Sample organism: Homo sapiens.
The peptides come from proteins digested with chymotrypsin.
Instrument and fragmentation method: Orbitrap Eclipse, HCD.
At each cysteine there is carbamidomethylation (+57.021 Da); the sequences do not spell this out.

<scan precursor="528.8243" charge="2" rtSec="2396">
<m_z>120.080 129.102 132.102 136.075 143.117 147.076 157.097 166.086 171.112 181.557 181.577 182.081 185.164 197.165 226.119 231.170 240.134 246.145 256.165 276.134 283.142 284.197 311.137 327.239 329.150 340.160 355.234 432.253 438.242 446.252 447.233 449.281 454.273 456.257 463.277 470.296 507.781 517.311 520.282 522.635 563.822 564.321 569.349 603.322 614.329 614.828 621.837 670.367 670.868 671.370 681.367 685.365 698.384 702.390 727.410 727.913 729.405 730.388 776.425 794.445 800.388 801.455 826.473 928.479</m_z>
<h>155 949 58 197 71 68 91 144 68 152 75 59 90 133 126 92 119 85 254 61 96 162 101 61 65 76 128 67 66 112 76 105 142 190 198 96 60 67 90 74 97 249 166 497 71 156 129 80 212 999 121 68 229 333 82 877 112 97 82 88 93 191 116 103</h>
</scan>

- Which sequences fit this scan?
  GGNKVIEKVL - near certain, 99%

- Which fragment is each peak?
  - y1, 132.102
- y2, 231.170
- b4-NH3, 340.160
- b5-H2O, 438.242
- b9-H2O²⁺, 454.273
- b5, 456.257
- b9²⁺, 463.277
- y4-H2O, 470.296
- b7, 698.384
- b8, 826.473

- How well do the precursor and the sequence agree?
  Using the theoretical m/z of 528.8242, one obtains an error of +0.1 ppm.

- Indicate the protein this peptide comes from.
  Acetyl-CoA carboxylase 1 (ACACA, Q13085), residues 113 to 122.

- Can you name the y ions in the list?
  y1 and y2.

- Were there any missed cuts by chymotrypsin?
  None were missed.